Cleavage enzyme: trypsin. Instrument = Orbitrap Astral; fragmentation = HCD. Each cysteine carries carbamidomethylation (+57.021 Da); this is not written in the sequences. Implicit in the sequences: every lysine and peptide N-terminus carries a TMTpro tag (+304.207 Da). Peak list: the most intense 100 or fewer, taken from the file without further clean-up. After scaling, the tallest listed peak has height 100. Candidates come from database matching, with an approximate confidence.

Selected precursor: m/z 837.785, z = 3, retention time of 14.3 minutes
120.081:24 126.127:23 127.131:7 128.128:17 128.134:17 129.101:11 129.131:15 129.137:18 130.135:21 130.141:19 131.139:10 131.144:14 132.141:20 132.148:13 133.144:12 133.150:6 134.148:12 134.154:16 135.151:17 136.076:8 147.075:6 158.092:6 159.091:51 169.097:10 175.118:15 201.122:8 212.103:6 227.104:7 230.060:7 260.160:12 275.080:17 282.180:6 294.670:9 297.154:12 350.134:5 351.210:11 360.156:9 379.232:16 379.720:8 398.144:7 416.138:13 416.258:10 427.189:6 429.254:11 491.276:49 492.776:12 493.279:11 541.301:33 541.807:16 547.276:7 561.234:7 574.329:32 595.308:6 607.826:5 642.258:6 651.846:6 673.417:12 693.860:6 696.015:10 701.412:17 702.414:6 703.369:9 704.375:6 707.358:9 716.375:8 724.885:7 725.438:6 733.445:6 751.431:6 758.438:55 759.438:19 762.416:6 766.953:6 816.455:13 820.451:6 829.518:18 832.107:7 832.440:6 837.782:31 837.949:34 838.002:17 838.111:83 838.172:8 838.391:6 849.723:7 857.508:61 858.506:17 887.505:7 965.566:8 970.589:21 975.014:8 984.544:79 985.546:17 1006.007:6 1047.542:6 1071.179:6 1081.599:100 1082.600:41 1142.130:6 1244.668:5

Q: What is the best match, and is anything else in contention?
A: GEPLGVICNWPPALESALQR
Estimated confidence: 0.99

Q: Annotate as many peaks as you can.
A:
175.118	y1
416.258	y3
574.329	y5
703.369	y6
816.455	y7
887.505	y8
984.544	y9
492.776	y9^2+
1081.599	y10
541.301	y10^2+
491.276	b2
701.412	b4
758.438	b5
857.508	b6
970.589	b7
1244.668	b9
158.092	y1-NH3
673.417	a4
832.107	p-NH3^3+
837.782	p^3+
169.097	PA internal
227.104	EP internal
275.080	CN internal
282.180	PAL internal
379.232	PPAL internal
595.308	PPALES internal
159.091	imm W
126.127	reporter
127.131	reporter
128.128	reporter
128.134	reporter
129.131	reporter
129.137	reporter
130.135	reporter
130.141	reporter
131.139	reporter
131.144	reporter
132.141	reporter
132.148	reporter
133.144	reporter
133.150	reporter
134.148	reporter
134.154	reporter
135.151	reporter
493.279	y9^2+ isotope
541.807	y10^2+ isotope
702.414	b4 isotope
704.375	y6 isotope
759.438	b5 isotope
832.440	p-NH3^3+ isotope
838.111	p^3+ isotope
858.506	b6 isotope
985.546	y9 isotope
1082.600	y10 isotope